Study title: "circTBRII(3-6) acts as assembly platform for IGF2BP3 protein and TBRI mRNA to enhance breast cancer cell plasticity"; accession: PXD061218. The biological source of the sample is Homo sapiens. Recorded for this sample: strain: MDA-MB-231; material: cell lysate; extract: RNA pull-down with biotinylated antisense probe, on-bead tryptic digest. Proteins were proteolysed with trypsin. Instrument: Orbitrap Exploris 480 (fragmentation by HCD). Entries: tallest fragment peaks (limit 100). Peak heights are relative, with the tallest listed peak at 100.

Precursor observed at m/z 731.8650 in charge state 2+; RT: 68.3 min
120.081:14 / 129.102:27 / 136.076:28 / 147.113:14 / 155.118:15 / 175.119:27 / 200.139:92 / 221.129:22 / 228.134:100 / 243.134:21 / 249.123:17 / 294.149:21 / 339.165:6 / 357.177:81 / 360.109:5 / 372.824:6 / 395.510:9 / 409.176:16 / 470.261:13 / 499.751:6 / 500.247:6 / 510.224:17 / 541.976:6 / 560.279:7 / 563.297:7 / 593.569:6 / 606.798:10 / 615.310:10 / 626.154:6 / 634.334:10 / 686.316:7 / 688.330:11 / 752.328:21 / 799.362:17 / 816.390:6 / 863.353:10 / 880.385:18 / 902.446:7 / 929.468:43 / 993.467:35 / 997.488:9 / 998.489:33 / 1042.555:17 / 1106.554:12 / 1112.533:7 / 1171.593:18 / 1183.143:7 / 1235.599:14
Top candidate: NLEILQNQTDM[Oxidation]K (very high)
Modifications: oxidation on M11; Formula: C60H103N17O23S; Theoretical neutral mass: 1461.7133 Da; Precursor mass error: +1.4 ppm; Intensity explained: 67%; Cleavages seen: 9 of 11; Protein match: DNA mismatch repair protein Msh3 (MSH3, P20585); Neutral mass: 1461.715 Da
Explained peaks: {"y1": 147.113, "y2": 294.149, "y3": 409.176, "y4": 510.224, "y6": 752.328, "y7": 880.385, "y8": 993.467, "y9": 1106.554, "y10": 1235.599, "b2": 228.134, "b3": 357.177, "b4": 470.261, "y1-H2O": 129.102, "y6-CH4SO": 688.330, "y7-CH4SO": 816.390, "y7-NH3": 863.353, "y8-CH4SO": 929.468, "y9-CH4SO": 1042.555, "y10-CH4SO": 1171.593, "b3-H2O": 339.165, "a2": 200.139, "LE internal": 243.134}